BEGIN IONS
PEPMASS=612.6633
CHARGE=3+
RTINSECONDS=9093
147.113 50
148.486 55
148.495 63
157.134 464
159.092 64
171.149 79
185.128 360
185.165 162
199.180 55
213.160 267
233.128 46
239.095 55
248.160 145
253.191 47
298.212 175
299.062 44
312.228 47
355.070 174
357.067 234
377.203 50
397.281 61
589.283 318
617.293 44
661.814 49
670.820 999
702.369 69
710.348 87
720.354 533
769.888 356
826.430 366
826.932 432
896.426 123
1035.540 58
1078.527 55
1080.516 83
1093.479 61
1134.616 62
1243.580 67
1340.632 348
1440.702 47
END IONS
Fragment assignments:
147.113,y1
248.160,y2
377.203,y3
589.283,y5
702.369,y6
1080.516,y10
1243.580,y11
1340.632,y12
670.820,y12^2
720.354,y13^2
769.888,y14^2
826.430,y15^2
185.128,b2
298.212,b3
397.281,b4
1035.540,b10
1134.616,b11
661.814,y12-H2O^2
157.134,a2
185.165,IV-CO internal
213.160,IV internal
312.228,IVV internal
826.932,y15^2 13C
Interpretation: ALIVVPYAEGVIPDETK plus a sodium ion in place of a proton (+21.982 Da), site not determined
Chance of being right: 90%
From protein: Serine and arginine-rich splicing factor 11 (Srsf11, E9Q6E5) | Measured neutral mass: 1834.968 Da

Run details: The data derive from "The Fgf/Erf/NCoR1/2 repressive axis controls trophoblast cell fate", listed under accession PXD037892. The sample is from Mus musculus. The protease used was trypsin. Note that fragmentation was by HCD.